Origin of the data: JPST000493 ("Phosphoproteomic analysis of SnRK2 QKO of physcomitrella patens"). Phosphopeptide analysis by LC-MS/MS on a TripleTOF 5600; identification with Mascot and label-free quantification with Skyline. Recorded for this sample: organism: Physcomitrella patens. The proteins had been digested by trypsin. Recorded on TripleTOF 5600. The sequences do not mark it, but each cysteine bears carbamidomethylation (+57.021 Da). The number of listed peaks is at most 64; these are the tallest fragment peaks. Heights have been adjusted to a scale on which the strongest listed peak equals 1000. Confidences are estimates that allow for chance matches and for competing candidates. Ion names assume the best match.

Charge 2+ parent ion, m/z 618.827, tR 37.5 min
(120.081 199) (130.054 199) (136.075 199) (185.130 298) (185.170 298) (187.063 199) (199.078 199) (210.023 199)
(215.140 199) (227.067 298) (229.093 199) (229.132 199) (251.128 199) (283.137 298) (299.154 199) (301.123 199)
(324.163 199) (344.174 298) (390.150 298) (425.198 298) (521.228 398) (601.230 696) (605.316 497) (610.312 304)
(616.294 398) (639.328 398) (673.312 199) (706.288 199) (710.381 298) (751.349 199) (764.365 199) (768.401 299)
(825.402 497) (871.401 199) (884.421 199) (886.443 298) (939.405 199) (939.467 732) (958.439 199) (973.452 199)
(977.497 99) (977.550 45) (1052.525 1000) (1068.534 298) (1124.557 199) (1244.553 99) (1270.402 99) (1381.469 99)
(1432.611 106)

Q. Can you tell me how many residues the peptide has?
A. 11 residues in total.

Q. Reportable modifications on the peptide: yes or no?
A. No, none to report.

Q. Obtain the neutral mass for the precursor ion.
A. 1235.639 Da, calculated as (m/z − 1.00728) × 2.

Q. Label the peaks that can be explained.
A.
mz,ion
1052.53,y9
825.40,y7
639.33,y5
610.31,prec-NH3^2+
185.13,b2
425.20,y3
710.38,y6
136.08,imm(Y)

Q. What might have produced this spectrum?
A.
* LALNDALTYDK (almost certain)

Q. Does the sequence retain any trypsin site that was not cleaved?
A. None were missed.